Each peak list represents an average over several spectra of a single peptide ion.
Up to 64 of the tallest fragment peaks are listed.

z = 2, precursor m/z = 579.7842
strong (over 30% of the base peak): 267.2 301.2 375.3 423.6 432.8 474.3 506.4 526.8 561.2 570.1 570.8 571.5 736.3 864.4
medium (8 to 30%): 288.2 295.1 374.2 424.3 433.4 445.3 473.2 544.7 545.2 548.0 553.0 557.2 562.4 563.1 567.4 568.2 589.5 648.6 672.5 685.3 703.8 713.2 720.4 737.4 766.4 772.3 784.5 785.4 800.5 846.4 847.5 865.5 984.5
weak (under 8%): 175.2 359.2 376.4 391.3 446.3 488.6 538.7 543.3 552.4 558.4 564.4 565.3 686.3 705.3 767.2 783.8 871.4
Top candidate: FFQM[+15.9949]DVSLR
Confidence: very strong
Formula: C52H79N13O15S | Theoretical neutral mass: 1157.5539 Da | Explained intensity: 54% | Bonds covered: 8 of 8 | Organism: Schizosaccharomyces pombe | Residues whose order the peaks leave open: none
Interpreted peaks: 175.2 (y1); 267.2 (a2); 288.2 (y2); 295.1 (b2); 375.3 (y3); 376.4 (y3 isotope); 432.8 (y7^2); 474.3 (y4); 506.4 (y8^2); 552.4 (b4-H2O); 570.8 (parent-H2O^2); 589.5 (y5); 685.3 (b5); 686.3 (b5 isotope); 736.3 (y6); 737.4 (y6 isotope); 766.4 (b6-H2O); 784.5 (b6); 785.4 (b6 isotope); 846.4 (y7-H2O); 847.5 (y7-NH3); 864.4 (y7); 865.5 (y7 isotope); 871.4 (b7); 984.5 (b8)

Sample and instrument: The biological source of the sample is Schizosaccharomyces pombe. Fragmentation | CID. Fragment masses are of low resolution, good to about 0.5 m/z.